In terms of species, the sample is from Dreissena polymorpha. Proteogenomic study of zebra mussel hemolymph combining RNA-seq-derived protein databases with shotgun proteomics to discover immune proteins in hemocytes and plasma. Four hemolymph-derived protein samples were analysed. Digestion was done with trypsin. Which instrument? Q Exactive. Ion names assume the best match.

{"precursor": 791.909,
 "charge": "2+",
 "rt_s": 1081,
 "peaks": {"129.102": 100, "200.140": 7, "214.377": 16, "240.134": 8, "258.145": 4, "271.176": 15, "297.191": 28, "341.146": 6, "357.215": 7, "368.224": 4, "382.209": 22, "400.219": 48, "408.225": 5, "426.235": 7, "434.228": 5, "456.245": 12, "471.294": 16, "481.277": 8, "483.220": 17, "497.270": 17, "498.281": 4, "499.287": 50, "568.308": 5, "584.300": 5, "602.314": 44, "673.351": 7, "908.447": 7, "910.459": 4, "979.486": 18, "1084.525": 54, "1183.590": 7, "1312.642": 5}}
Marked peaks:
y4: 434.228
y6 +PA: 602.314
y7 +A: 673.351
y11: 1084.525
y12 +V: 1183.590
y13 +E: 1312.642
b3 +AAK: 271.176
b4 +E: 400.219
b5 +V: 499.287
b9: 910.459
y6-H2O: 584.300
b4-H2O: 382.209
b5-H2O: 481.277
a5: 471.294
AK internal: 200.140
AAP internal: 240.134
KE internal: 258.145
PAK internal: 297.191
PEN internal: 341.146
KEV internal: 357.215
PAKE internal: 426.235
PENAA internal: 483.220
PAKEA internal: 497.270
Suggested sequence: AAKEVPENAAPAKEAS [90%]
Theoretical neutral mass: 1581.7999 Da
Matched intensity: 70%
Protein: H15 domain-containing protein (DPMN_015106, A0A9D4S571)
Location: 276-291
Precursor neutral mass: 1581.803 Da